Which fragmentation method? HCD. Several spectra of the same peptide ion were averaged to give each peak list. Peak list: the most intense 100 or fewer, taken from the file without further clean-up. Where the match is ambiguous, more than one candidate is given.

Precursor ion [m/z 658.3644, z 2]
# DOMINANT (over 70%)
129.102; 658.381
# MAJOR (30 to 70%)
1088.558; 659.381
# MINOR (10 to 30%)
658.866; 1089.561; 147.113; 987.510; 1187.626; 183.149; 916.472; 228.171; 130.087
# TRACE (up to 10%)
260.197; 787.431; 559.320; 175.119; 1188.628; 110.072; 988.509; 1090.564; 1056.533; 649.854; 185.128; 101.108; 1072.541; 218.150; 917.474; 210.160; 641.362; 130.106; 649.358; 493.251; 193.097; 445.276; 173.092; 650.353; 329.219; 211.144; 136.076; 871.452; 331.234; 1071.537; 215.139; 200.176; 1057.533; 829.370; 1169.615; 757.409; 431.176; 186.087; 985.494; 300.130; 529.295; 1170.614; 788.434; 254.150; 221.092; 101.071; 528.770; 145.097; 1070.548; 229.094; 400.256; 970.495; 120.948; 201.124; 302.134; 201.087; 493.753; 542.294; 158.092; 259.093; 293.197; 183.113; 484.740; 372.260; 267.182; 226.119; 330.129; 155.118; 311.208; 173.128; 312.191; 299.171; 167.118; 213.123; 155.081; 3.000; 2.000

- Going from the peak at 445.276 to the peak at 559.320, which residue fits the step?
  The gap comes to 114.044. The residue that fits is asparagine (N), residue mass 114.043.

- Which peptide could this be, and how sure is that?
  KVTAEEVNNALK
Conf.: 99%
Alternative assignments: nothing close

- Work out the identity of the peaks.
  129.102 -> y1-H2O | 1088.558 -> y10 | 1089.561 -> y10 13C | 147.113 -> y1 | 987.510 -> y9 | 1187.626 -> y11 | 916.472 -> y8 | 228.171 -> b2 | 130.087 -> y1-NH3 | 260.197 -> y2 | 787.431 -> y7 | 559.320 -> y5 | 1188.628 -> y11 13C | 988.509 -> y9 13C | 1090.564 -> y10 13C2 | 1056.533 -> b10 | 649.854 -> prec-NH3^2+ | 185.128 -> internal AL | 101.108 -> a1 | 917.474 -> y8 13C | 210.160 -> b2-H2O | 641.362 -> y6-NH3 | 130.106 -> y1-H2O 13C | 649.358 -> prec-H2O^2+ | 493.251 -> b9^2+ | 445.276 -> y4 | 173.092 -> internal TA | 650.353 -> prec-NH3^2+ 13C | 329.219 -> b3 | 211.144 -> b2-NH3 | 871.452 -> b8 | 331.234 -> y3 | 1071.537 -> y10-NH3 | 200.176 -> a2 | 1057.533 -> b10 13C | 1169.615 -> b11 | 757.409 -> b7 | 431.176 -> internal TAEE | 186.087 -> internal NA | 985.494 -> b9 | 300.130 -> internal NNA | 529.295 -> b5 | 1170.614 -> b11 13C | 788.434 -> y7 13C | 528.770 -> b10^2+ | 145.097 -> internal TA-CO | 1070.548 -> y10-H2O | 229.094 -> internal NN | 400.256 -> b4 | 201.124 -> internal VT | 302.134 -> internal TAE | 201.087 -> internal AE | 493.753 -> b9^2+ 13C | 542.294 -> y5-NH3 | 158.092 -> internal NA-CO | 259.093 -> internal EE | 183.113 -> internal VT-H2O | 484.740 -> b9-NH3^2+ | 372.260 -> a4 | 330.129 -> internal AEE | 311.208 -> b3-H2O | 173.128 -> internal VT-CO | 312.191 -> b3-NH3 | 299.171 -> internal NAL | 155.081 -> internal TA-H2O

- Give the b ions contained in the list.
  b2, b3, b4, b5, b7, b8, b9, b10 and b11.

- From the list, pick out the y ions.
  y1, y2, y3, y4, y5, y7, y8, y9, y10 and y11.

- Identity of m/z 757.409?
  Peak at m/z 757.409, assigned b7: the first 7 residues (KVTAEEV), charge 1+.